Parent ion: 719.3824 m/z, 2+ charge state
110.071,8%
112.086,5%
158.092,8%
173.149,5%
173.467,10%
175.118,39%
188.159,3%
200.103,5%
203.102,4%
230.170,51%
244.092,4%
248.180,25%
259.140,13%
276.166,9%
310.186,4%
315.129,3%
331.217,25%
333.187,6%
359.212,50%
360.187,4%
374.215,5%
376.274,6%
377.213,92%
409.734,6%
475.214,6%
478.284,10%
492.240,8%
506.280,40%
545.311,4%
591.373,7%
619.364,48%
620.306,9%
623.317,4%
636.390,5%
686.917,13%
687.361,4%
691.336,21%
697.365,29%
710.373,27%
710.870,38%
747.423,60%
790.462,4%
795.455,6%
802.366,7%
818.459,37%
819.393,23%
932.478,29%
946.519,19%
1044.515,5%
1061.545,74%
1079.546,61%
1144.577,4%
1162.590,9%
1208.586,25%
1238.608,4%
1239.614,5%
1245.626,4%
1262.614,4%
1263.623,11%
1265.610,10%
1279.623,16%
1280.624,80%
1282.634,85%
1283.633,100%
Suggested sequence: (tmt)-EFLQAQDTTR, 99%
Monoisotopic mass: 1436.7462 Da | Precursor mass error: +2.8 ppm | Share of listed intensity explained: 63% | Backbone bonds with an ion: 9 of 9 | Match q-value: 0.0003 | From protein: Vacuolar protein sorting-associated protein 17 (CTHT_0037840, G0S876) | Species: Chaetomium thermophilum | Measured neutral mass: 1436.750 Da
Peak labels: imm(R-NH3) at 112.086, y1-NH3 at 158.092, y1 at 175.118, int QA at 200.103, int TT at 203.102, tag ion at 230.170, int QD at 244.092, y2-NH3 at 259.140, y2 at 276.166, int AQD at 315.129, a1 at 331.217, b1 at 359.212, y3-NH3 at 360.187, y3 at 377.213, y4-NH3 at 475.214, a2 at 478.284, y4 at 492.240, b2 at 506.280, a3 at 591.373, b3 at 619.364, y6 at 691.336, precursor-H2O++ at 710.373, precursor-NH3++ at 710.870, b4 at 747.423, a5 at 790.462, y7-NH3 at 802.366, b5 at 818.459, y7 at 819.393, y8 at 932.478, b6 at 946.519, b7-NH3 at 1044.515, b7 at 1061.545, y9 at 1079.546, b8-H2O at 1144.577, b8 at 1162.590, b9-H2O at 1245.626

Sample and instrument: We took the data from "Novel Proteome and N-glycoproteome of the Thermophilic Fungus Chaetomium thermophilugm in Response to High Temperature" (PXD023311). Sample from Thermochaetoides thermophila. Experimental condition: strain: CGMCC 3.17990; material: mycelium; medium: CCM medium; time: 3 days growth; temperature: 30, 50 and 55 °C mixed in one TMT set; fraction: 12. Digestion of the proteins employed trypsin. Instrument: Q Exactive Plus; fragmentation: HCD.